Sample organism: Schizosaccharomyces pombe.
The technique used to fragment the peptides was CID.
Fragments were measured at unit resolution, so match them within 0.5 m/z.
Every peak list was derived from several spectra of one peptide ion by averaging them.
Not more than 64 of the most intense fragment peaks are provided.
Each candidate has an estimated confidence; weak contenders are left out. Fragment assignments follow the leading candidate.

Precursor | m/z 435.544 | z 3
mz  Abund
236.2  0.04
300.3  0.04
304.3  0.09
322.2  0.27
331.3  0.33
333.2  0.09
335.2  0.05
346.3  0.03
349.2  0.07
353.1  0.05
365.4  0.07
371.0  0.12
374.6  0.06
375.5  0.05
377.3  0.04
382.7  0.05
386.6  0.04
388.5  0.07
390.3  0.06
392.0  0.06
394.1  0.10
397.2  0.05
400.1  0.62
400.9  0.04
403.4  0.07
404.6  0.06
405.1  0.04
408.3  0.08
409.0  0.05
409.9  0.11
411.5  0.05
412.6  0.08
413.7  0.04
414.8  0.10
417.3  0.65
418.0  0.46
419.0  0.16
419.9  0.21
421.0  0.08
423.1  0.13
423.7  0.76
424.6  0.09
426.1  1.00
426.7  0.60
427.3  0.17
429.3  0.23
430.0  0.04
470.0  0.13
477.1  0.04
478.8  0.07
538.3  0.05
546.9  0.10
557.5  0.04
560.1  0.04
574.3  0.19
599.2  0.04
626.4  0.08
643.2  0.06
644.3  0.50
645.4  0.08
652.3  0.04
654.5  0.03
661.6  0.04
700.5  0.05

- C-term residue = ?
  Arginine (R)

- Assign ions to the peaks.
  419.9: y4 | 477.1: y5 | 331.3: y7^2 | 418.0: y9^2 | 470.0: b4 | 644.3: b6 | 371.0: b7^2 | 414.8: b8^2 | 421.0: y4+i | 645.4: b6+i

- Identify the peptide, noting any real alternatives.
  RPSESSPSGASSR (prob. 98%)

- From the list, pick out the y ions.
  y4, y5, y7 and y9.

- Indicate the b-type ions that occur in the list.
  b4, b6, b7 and b8.

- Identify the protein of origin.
  mRNA stability protein mug134 (mug134, P79058), residues 113 to 125.

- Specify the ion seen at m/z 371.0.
  m/z 371.0 represents b7^2, namely the first 7 residues (RPSESSP), charge 2+.